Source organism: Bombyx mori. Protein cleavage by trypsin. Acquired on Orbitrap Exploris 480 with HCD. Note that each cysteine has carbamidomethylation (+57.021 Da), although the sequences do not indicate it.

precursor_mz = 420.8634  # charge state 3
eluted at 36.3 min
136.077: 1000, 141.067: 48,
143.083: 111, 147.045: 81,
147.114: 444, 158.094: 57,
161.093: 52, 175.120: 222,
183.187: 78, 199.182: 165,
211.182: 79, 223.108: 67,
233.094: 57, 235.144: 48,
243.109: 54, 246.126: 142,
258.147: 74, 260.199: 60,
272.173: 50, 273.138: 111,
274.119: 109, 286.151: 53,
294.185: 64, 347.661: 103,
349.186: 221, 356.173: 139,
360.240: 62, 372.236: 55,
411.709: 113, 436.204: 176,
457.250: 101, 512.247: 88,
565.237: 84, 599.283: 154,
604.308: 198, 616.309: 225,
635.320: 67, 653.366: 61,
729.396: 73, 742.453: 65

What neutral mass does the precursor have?
By the relation M = (m/z − 1.00728) × 3, M is 1259.568 Da.

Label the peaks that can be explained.
136.077 immonium Y | 158.094 y1-NH3 | 175.120 y1 | 349.186 y3 | 436.204 b3 | 512.247 y4 | 599.283 y5

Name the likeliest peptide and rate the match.
KCFPESYSSR
Match confidence: confident, 99%

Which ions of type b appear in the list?
b3.